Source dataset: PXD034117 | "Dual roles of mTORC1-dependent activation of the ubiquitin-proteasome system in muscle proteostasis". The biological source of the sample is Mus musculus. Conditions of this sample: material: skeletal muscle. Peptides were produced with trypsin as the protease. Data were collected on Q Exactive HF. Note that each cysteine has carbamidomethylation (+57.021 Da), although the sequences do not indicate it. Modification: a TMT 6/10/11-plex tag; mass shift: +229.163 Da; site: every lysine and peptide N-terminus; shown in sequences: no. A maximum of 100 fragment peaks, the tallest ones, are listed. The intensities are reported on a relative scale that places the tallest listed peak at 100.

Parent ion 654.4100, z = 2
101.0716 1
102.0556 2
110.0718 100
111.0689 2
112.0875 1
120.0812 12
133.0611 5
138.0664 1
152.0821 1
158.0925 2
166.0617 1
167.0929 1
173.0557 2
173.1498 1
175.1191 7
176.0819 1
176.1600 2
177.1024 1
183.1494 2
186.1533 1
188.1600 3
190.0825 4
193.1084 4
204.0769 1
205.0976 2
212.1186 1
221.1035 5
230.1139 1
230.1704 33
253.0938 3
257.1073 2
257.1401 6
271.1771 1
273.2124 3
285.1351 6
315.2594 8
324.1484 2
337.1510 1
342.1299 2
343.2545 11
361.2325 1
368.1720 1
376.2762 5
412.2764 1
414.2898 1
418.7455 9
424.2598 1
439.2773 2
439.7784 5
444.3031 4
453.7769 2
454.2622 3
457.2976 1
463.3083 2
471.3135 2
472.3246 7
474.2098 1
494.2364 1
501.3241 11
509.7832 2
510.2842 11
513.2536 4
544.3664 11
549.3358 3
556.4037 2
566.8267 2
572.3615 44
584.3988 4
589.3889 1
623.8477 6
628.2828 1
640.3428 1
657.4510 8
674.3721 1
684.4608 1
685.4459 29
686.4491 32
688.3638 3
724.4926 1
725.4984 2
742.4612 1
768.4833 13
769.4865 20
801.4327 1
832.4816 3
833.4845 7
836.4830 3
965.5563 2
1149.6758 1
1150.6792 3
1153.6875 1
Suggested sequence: LAGLHDAILR
Reliability: 90%
Other possibilities: none found
Modifications: only the fixed ones
Elemental formula: C56[13C]4H103N16[15N]O15
Theoretical neutral mass: 1306.7924 Da
Intensity explained: 37%
Cleavages seen: 8 of 9
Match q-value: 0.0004
From protein: Iron-sulfur clusters transporter ABCB7, mitochondrial (Abcb7, Q61102)
Protein positions: 584-593
Protein's organism: Mus musculus
Precursor neutral mass: 1306.805 Da
Residues the ladder does not order: none
Peak identities:
  175.1191 y1
  472.3246 y4
  965.5563 y9
  343.2545 b1
  414.2898 b2
  471.3135 b3
  584.3988 b4
  361.2325 b5²⁺
  836.4830 b6
  418.7455 b6²⁺
  454.2622 b7²⁺
  158.0925 y1-NH3
  271.1771 y2-NH3
  315.2594 a1
  556.4037 a4
  110.0718 imm. H
  112.0875 imm. R-NH3
  230.1704 intact tag